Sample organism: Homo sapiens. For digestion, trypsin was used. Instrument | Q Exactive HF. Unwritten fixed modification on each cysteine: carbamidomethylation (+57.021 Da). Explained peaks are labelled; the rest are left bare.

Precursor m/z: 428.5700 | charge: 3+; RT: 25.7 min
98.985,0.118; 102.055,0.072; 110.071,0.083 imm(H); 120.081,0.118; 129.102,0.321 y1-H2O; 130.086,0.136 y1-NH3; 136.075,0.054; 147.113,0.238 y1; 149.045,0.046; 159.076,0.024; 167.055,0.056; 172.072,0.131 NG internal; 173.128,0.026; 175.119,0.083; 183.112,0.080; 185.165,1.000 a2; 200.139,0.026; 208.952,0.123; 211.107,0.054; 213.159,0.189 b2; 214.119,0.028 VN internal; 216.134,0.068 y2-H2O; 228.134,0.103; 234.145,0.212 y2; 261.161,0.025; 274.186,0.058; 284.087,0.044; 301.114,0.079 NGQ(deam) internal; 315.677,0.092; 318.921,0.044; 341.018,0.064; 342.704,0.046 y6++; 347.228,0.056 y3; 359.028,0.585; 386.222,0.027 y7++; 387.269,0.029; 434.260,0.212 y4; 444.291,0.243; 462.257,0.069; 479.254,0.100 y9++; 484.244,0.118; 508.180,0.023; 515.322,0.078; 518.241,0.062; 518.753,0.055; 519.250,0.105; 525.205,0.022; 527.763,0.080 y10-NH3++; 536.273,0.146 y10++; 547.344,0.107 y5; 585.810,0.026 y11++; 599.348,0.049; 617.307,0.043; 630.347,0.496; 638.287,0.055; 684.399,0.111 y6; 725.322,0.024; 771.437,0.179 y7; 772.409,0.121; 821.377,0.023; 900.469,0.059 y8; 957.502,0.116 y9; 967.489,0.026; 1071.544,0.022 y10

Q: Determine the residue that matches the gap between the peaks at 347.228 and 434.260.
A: The match is serine (S): gap 87.032, residue mass 87.032.

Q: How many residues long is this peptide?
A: 12 residues in total.

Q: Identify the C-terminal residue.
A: Lysine (K).

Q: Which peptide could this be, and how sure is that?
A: LVNGQ(deam)SHISLSK (95%)

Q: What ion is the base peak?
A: The annotation at m/z 185.165 is a2, which stands for the first 2 residues (LV), charge 1+, minus CO.

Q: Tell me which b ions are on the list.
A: b2.